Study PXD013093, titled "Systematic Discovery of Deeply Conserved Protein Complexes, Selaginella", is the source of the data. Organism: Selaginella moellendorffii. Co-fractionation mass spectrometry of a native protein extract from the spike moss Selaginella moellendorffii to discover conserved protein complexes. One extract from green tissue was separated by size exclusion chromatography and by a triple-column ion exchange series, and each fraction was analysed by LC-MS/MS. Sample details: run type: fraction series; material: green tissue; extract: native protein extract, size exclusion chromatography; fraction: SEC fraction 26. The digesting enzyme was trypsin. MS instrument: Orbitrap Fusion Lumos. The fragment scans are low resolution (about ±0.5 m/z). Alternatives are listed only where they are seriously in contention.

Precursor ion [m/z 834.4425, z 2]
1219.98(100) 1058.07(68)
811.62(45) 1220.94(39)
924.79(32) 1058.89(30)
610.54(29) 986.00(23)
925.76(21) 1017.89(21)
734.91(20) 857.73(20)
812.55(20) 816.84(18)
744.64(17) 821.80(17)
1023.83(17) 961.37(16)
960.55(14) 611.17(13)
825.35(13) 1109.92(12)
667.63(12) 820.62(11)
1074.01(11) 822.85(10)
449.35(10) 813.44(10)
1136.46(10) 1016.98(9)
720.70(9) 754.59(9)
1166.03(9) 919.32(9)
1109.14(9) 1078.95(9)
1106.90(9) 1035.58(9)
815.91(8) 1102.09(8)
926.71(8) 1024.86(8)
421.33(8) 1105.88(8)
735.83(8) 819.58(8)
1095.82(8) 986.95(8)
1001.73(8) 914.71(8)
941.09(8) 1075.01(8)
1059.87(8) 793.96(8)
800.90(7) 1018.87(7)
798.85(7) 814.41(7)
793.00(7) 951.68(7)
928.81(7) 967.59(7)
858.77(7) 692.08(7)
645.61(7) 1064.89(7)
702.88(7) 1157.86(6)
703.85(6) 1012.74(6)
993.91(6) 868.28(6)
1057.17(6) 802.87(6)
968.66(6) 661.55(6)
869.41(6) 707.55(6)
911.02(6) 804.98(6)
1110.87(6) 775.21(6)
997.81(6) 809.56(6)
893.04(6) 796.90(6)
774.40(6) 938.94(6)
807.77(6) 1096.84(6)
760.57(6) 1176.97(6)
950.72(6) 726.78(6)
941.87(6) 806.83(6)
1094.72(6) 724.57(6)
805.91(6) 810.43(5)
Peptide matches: {"DIGYPVVLGSGVAAAAAH": "99%"}
Explained intensity: 36%
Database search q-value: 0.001
Precursor neutral mass: 1666.870 Da
Termini: one end was not made by the enzyme
Residues whose order the peaks leave open: D1-I2, G3-Y4, P5-V6, A13-H18
Identified fragments: 1219.98 (y(14)), 811.62 (y(10)), 1220.94 (y(14) M+1), 924.79 (y(11)), 610.54 (y(7)), 925.76 (y(11) M+1), 857.73 (b(8)), 812.55 (y(10) M+1), 744.64 (b(7)), 1023.83 (y(12)), 667.63 (y(8)), 449.35 (b(4)), 720.70 (y(16)(2+)), 754.59 (y(9)), 1024.86 (y(12) M+1), 1001.73 (b(10)), 914.71 (b(9)), 858.77 (b(8) M+1), 645.61 (b(6)), 1157.86 (b(12))